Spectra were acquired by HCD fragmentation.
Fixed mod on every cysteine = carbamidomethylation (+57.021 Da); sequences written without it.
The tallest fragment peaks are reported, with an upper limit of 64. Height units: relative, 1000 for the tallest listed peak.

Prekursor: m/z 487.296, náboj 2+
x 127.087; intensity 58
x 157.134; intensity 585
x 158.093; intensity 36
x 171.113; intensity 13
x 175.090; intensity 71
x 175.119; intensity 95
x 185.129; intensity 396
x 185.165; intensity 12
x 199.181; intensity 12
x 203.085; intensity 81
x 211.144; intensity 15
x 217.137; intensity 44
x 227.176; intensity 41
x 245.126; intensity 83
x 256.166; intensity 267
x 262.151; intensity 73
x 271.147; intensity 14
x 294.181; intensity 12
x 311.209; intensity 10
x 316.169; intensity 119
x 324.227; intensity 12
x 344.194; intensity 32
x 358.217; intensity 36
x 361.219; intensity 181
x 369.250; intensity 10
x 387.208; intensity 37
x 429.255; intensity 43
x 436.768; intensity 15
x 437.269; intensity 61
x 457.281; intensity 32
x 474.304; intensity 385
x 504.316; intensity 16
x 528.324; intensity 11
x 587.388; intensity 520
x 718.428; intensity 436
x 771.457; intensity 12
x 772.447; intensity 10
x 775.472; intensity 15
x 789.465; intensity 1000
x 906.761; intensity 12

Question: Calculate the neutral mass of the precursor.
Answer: 972.577 Da, i.e. (m/z − 1.00728) × 2.

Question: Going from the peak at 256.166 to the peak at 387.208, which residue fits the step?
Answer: Here the gap is 131.042, a match for methionine (M) with its residue mass of 131.040.

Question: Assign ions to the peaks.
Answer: y1 +R 175.119, y2 +S 262.151, y3 +V 361.219, y4 +L 474.304, y5 +L 587.388, y6 +M 718.428, y7 +A 789.465, b2 +AL 185.129, b3 +A 256.166, b4 +M 387.208, y1-NH3 158.093, y2-NH3 245.126, y3-NH3 344.194, y4-NH3 457.281, y7-H2O 771.457, a2 157.134, internal-AM-CO 175.090, internal-LL-CO 199.181, internal-AM 203.085, internal-LL 227.176, internal-LAM 316.169, internal-MLL 358.217, internal-LAML 429.255

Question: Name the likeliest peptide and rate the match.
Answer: ALAMLLVSR - 99%

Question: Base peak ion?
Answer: Ion: y7. m/z: 789.465. Corresponds to the last 7 residues (AMLLVSR), charge 1+.

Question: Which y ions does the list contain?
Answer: y1, y2, y3, y4, y5, y6 and y7.

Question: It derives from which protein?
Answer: Prostaglandin E2 receptor EP3 subtype (PTGER3, P43115), residues 67 to 75.